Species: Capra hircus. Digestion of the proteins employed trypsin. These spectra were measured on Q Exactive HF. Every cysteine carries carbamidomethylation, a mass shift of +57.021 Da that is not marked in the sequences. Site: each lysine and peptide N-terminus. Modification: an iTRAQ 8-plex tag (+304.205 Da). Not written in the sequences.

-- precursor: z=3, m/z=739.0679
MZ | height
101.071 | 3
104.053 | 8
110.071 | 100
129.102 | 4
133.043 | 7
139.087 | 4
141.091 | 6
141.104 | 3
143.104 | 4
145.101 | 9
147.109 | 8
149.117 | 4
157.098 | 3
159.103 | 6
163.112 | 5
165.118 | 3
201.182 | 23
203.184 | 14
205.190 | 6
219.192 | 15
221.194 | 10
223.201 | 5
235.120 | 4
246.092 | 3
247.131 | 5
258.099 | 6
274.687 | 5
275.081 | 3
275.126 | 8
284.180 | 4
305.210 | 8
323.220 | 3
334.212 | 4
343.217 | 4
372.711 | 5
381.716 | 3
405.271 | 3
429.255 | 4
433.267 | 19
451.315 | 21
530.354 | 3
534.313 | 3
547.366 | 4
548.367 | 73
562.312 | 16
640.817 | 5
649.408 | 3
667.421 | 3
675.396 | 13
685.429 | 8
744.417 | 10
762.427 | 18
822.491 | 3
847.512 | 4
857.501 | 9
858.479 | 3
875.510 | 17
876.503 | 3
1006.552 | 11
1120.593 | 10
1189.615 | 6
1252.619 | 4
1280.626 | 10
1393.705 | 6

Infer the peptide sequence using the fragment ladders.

The precursor at m/z 739.0679, charge 3+, has a neutral mass of 2214.182 Da.

Beginning at water plus a proton (19.018), read the y ions from the C-terminus:
y1 451.315: +432.297 = K(+304.21)
y2 548.367: +97.052 = P
y3 685.429: +137.062 = H
y4 822.491: +137.062 = H
Step from the final y ion to the whole peptide (MH+): 1392.70 = a gap (residues unknown)

b series, N-terminal end first, starting from the mass of a proton (1.007):
b1 433.267: +432.260 = Q with the terminal +304.21
b2 562.312: +129.045 = E
b3 675.396: +113.084 = L/I
b4 762.427: +87.031 = S
b5 875.510: +113.083 = L/I
b6 1006.552: +131.042 = M
b7 1120.593: +114.041 = N
b8 1280.626: +160.033 = C(+57.02)
b9 1393.705: +113.079 = L/I

The peptide in the match is QEISIMNCLHHPK, at 2214.186 Da by calculation. The masses do not tell L from I, so that choice is not read from the ladders.

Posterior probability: 99%
Ion assignments:
101.071	imm Q
104.053	imm M
110.071	imm H
133.043	imm C(cam)
235.120	internal HP
246.092	internal MN
247.131	internal HH-CO
274.687	y2²⁺
275.081	internal NC
275.126	internal HH
305.210	tag ion
343.217	y3²⁺
405.271	a1
433.267	b1
451.315	y1
530.354	y2-H2O
534.313	a2
548.367	y2
562.312	b2
667.421	y3-H2O
675.396	b3
685.429	y3
744.417	b4-H2O
762.427	b4
822.491	y4
847.512	a5
857.501	b5-H2O
858.479	b5-NH3
875.510	b5
1006.552	b6
1120.593	b7
1280.626	b8
1393.705	b9